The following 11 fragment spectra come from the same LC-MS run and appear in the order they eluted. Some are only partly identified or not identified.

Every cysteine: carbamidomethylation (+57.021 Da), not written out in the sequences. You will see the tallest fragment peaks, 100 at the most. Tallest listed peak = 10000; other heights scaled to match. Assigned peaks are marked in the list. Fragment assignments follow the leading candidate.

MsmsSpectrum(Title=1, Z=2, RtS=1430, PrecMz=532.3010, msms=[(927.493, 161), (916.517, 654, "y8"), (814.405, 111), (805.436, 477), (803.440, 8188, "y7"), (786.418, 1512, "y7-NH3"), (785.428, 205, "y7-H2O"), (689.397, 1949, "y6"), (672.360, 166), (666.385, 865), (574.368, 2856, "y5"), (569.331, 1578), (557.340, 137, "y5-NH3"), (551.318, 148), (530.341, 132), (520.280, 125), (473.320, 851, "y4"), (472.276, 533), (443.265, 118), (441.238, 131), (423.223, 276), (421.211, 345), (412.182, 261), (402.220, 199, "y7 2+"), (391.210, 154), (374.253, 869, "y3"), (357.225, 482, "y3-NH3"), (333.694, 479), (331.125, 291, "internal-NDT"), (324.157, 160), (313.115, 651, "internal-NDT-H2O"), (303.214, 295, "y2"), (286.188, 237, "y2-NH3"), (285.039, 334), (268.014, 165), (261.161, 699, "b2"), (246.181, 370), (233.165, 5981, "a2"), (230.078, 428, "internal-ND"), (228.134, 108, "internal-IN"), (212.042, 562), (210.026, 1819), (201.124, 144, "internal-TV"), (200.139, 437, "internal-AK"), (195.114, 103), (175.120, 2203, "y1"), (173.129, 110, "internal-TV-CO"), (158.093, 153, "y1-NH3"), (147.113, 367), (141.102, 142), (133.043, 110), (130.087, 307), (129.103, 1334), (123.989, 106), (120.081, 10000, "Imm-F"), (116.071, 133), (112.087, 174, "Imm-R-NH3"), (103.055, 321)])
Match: FINDTVAKR - 99%
Protein: Diaminopropionate ammonia-lyase (ygeX, A0A0B7GRS5)

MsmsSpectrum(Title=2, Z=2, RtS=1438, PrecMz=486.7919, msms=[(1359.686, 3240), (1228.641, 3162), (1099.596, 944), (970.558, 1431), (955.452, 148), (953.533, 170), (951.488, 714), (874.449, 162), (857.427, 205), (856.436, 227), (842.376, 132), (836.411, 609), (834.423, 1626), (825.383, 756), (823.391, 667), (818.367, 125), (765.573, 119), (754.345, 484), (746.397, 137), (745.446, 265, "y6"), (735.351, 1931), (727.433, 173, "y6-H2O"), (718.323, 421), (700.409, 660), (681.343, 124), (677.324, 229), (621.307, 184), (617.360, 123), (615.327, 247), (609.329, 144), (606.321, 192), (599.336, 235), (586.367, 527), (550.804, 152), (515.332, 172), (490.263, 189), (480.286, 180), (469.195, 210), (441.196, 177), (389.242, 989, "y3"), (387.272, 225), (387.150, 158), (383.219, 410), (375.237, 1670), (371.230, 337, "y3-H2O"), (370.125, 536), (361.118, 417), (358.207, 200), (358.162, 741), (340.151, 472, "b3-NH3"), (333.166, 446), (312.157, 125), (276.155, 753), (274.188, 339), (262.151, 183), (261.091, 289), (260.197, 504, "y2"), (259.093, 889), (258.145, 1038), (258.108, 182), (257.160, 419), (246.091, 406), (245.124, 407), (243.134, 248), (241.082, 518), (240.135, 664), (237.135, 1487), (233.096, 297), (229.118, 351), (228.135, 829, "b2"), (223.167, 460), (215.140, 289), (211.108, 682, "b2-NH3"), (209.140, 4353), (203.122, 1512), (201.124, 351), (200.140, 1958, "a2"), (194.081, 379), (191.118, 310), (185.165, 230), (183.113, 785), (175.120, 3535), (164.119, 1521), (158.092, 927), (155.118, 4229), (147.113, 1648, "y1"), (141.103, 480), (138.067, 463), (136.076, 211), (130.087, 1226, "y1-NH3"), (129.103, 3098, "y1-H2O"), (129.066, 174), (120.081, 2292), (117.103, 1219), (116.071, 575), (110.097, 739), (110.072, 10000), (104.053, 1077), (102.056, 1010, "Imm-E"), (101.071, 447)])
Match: NIEKVEIK - 90%
Protein: Cell shape-determining protein MreB (mreB, A0A0B7GWY9)
Looks chimeric with: HVNMDLSR/2 at m/z 486.24, with 175.120: y1 | 237.135: b2 | 262.151: y2 | 375.237: y3 | 490.263: y4 | 621.307: y5 | 735.351: y6

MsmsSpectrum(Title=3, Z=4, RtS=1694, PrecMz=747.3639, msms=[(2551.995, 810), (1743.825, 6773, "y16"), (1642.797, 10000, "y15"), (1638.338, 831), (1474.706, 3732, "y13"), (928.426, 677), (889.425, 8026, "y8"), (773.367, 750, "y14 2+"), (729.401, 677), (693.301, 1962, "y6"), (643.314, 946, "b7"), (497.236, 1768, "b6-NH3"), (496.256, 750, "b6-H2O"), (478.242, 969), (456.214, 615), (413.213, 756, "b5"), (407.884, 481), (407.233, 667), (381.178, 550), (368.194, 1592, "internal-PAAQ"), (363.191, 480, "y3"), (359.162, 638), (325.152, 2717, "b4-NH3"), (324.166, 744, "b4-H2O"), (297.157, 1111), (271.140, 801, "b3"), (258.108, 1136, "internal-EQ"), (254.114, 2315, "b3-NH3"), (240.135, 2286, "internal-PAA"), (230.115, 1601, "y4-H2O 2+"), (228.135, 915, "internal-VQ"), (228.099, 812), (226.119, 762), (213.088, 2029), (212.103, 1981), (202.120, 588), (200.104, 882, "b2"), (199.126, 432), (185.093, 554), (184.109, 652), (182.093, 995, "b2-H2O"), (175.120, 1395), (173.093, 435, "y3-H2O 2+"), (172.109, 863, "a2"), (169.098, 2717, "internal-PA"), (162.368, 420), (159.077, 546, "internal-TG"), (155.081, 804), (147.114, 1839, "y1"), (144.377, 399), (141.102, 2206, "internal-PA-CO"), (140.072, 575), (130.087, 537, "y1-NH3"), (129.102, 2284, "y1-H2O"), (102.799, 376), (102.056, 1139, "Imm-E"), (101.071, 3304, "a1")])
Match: QAAAATEQTGSVQTPAAQEEKPVSENSEK - 90%
Protein: Ion-translocating oxidoreductase complex subunit E (rnfE, A0A0B7GRE1)

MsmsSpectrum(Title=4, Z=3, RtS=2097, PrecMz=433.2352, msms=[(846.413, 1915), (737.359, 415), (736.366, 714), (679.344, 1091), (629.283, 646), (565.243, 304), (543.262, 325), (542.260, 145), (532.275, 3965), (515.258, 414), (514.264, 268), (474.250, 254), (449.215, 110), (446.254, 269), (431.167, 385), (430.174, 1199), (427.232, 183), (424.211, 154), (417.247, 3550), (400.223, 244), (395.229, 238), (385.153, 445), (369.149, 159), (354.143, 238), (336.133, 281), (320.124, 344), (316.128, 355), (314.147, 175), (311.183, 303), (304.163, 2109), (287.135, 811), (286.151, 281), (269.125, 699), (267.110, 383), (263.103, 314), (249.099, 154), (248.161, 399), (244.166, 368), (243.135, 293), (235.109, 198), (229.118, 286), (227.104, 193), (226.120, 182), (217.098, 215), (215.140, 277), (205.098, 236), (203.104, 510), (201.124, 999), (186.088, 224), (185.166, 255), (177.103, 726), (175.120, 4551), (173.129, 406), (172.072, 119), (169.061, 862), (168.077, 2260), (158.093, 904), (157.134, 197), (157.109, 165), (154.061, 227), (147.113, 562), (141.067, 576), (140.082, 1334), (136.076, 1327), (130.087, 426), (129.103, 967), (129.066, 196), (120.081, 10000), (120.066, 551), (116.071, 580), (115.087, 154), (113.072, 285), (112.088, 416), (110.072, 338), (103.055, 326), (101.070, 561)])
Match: unassigned

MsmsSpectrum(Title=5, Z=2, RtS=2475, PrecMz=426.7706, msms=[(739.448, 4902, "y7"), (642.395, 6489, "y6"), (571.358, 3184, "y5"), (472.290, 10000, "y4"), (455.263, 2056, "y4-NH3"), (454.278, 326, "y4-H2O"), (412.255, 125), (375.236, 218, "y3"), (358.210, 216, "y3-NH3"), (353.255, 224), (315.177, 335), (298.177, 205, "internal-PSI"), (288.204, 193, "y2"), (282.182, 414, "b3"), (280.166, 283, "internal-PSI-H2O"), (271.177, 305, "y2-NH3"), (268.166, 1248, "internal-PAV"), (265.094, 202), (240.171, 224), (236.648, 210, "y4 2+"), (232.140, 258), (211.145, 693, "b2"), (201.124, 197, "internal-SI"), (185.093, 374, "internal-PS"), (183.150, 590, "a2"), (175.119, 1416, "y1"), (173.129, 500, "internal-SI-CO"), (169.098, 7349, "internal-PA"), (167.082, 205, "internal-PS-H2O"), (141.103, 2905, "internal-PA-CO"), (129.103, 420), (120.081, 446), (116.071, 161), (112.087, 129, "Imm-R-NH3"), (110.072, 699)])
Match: IPAVPSIR - 99%

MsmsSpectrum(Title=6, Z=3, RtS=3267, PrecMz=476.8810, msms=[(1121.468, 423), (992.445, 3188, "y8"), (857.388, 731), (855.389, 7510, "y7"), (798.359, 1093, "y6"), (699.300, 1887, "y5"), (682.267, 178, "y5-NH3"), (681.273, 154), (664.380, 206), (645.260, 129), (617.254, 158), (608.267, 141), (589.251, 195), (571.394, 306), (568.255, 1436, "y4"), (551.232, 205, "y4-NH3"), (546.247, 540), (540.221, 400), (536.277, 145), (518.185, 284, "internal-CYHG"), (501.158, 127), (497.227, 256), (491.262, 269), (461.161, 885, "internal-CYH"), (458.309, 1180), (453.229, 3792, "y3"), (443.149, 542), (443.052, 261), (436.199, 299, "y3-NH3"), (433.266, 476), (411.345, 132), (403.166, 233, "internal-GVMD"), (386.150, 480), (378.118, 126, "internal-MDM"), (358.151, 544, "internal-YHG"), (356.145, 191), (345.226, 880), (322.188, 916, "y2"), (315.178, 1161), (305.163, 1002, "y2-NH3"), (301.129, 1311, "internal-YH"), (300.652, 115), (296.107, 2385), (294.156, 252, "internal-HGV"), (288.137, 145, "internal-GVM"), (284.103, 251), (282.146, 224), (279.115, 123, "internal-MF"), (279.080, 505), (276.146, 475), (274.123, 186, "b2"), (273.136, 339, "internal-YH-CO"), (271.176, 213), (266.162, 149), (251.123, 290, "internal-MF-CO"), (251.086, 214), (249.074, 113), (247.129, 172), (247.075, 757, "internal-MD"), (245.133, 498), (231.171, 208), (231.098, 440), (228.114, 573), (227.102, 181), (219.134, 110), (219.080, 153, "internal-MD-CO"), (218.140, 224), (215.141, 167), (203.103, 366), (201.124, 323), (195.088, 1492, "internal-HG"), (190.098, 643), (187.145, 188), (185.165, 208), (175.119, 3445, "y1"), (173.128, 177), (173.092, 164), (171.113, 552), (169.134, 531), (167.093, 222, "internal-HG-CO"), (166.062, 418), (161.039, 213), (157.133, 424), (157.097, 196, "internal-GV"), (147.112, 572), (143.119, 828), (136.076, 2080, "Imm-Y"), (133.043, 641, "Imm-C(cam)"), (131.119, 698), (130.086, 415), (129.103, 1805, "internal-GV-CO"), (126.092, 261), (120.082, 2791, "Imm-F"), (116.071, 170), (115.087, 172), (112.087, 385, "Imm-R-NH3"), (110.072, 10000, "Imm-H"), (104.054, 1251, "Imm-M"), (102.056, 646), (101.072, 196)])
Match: ICYHGVMDMFR - 99%

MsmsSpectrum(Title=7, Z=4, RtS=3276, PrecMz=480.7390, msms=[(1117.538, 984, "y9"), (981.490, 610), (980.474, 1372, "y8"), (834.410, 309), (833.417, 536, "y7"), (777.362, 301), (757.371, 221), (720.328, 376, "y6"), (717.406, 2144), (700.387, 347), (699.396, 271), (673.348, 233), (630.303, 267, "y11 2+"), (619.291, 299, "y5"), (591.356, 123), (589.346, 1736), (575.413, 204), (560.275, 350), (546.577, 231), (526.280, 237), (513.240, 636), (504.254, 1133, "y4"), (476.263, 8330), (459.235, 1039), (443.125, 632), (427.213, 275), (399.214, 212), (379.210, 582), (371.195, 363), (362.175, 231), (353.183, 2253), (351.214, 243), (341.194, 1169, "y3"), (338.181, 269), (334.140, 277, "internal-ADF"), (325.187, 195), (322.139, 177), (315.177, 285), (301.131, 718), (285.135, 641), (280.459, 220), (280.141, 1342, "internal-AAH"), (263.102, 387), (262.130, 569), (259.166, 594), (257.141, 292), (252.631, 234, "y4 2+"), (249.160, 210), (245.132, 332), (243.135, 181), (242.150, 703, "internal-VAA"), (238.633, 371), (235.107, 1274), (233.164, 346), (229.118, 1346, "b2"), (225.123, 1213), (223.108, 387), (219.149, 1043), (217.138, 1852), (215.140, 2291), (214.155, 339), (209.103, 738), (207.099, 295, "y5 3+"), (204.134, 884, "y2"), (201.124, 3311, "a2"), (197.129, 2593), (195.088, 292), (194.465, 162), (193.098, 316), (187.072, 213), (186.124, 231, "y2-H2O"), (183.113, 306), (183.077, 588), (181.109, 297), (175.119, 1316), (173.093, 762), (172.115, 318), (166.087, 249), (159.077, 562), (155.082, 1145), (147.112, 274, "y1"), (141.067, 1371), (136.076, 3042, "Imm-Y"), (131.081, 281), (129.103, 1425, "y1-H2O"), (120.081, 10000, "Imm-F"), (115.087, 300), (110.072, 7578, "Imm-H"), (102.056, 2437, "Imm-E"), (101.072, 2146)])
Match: VEADFVAAHFLTDYHGK - 99%
Protein: 6-carboxy-5,6,7,8-tetrahydropterin synthase (queD, A0A0B7GTC4)
Looks chimeric with: ELQIPGFR/2 at m/z 480.27, with 175.119: y1 | 243.135: b2 | 379.210: y3 | 476.263: y4 | 589.346: y5 | 717.406: y6

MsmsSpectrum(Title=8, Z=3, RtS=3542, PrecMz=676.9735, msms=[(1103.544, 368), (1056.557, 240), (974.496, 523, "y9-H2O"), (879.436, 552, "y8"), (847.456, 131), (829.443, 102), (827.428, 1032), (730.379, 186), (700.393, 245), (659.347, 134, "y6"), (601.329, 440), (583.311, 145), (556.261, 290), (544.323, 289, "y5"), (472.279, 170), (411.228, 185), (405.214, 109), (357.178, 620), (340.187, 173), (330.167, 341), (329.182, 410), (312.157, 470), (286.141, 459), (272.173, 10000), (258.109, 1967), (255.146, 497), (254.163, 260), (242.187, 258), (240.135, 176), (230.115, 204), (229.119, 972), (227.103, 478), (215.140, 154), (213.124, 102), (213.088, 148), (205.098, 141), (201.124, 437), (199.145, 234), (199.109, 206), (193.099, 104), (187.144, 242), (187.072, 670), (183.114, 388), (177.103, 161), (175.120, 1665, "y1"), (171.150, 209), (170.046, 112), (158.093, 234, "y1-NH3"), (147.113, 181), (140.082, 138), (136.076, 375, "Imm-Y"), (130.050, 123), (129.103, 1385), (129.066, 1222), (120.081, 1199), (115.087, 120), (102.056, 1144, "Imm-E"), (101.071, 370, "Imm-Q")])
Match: SGDEVECM(ox)ILGYDIQAGR - 60%
Looks chimeric with: AGEVVETLKEFPELTDPR/3 at m/z 677.36, with 129.066: b2 | 258.109: b3 | 272.173: y2 | 357.178: b4 | 601.329: y5 | 827.428: y7 | 1056.557: b10 | 1103.544: y9

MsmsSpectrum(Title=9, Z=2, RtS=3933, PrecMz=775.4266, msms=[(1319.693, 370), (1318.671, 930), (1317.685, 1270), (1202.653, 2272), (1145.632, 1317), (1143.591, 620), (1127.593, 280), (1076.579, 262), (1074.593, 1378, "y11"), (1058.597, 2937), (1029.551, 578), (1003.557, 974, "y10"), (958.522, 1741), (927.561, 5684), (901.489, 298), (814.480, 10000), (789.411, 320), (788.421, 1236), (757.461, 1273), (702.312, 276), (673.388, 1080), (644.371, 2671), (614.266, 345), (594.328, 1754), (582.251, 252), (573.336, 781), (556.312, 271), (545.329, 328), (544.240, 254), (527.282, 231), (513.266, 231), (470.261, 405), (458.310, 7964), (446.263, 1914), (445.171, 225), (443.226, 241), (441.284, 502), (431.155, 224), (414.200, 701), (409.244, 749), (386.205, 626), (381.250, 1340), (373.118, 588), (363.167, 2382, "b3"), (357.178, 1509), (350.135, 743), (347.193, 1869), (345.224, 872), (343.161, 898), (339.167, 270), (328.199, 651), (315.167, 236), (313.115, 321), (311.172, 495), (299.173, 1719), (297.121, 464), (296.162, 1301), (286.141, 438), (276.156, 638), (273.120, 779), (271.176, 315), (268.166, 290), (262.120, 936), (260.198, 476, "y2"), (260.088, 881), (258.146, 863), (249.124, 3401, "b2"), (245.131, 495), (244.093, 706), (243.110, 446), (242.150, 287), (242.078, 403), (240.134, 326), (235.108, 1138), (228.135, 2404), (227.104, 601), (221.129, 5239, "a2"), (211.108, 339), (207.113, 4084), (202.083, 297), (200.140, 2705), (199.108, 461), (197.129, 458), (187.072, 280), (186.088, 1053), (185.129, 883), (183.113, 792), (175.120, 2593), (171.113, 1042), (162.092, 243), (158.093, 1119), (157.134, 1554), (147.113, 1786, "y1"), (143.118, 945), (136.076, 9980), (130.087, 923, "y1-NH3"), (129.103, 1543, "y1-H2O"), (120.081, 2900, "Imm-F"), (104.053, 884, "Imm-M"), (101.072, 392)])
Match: TFNIAGMGLSNAIIK - 90%
Looks chimeric with: YADGSMLGIADIGIR/2 at m/z 776.40, with 175.120: y1 | 235.108: b2 | 345.224: y3 | 350.135: b3 | 458.310: y4 | 573.336: y5 | 644.371: y6 | 757.461: y7 | 814.480: y8 | 927.561: y9 | 1145.632: y11 | 1202.653: y12 | 1317.685: y13

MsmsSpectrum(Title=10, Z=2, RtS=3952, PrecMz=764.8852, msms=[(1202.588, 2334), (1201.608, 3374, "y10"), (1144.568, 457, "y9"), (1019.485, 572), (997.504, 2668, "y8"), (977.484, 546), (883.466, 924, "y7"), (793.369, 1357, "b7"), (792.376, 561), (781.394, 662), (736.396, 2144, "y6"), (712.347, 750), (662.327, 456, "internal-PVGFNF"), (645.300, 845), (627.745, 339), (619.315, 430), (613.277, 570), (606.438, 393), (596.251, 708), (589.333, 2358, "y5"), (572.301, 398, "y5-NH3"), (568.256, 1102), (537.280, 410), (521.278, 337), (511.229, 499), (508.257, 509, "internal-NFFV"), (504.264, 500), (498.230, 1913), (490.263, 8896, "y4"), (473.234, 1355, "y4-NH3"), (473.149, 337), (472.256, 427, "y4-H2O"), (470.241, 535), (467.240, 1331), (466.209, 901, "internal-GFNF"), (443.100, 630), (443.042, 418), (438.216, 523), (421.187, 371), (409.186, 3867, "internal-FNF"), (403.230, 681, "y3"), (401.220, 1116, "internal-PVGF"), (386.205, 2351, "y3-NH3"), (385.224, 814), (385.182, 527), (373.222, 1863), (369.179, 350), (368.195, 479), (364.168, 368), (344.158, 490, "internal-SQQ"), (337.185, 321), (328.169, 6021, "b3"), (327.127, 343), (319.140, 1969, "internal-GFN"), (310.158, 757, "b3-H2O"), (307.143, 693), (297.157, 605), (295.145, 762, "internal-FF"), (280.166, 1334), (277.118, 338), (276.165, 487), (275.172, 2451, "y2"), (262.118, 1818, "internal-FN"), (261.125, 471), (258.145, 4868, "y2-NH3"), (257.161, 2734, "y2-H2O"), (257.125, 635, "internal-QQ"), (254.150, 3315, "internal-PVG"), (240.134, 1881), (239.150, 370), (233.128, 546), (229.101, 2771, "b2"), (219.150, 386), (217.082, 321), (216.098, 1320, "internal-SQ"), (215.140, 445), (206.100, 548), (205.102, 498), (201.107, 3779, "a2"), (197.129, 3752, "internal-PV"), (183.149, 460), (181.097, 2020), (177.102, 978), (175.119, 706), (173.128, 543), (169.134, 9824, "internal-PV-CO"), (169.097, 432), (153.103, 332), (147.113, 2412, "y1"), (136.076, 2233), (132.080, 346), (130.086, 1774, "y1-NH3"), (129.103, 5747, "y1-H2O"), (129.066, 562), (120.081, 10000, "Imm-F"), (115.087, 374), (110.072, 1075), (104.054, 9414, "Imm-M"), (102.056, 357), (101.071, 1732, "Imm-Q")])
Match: MPVGFNFFVSQQK - 99%

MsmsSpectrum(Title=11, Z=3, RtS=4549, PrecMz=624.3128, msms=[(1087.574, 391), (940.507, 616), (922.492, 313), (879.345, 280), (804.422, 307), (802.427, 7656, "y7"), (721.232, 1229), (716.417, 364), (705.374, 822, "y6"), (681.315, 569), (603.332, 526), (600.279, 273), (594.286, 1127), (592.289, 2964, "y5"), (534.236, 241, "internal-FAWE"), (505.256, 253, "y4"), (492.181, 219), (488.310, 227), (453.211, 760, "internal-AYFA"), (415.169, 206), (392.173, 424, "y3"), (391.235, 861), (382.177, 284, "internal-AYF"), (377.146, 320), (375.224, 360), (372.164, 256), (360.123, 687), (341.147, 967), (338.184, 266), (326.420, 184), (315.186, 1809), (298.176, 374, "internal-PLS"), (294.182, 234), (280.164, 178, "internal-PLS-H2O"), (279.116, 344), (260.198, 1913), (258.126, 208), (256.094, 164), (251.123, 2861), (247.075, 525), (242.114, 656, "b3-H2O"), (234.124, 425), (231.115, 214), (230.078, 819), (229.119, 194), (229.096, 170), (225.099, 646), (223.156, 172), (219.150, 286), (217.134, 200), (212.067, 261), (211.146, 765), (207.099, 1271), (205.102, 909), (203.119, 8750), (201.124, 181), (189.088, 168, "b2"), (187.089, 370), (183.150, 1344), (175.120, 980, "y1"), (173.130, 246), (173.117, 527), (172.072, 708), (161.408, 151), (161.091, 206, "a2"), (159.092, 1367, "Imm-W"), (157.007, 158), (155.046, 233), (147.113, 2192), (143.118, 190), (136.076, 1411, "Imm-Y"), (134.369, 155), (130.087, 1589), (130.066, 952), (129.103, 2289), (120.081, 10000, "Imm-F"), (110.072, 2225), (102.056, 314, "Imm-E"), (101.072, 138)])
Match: TSAYFAWEIPLSIGCR - 90%

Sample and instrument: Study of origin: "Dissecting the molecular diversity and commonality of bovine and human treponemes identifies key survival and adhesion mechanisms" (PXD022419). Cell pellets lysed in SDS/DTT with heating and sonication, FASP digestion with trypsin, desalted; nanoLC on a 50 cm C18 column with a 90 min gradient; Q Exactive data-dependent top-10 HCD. Conditions of this sample: material: cell pellet. Protein digestion was performed with trypsin. Which instrument? Q Exactive.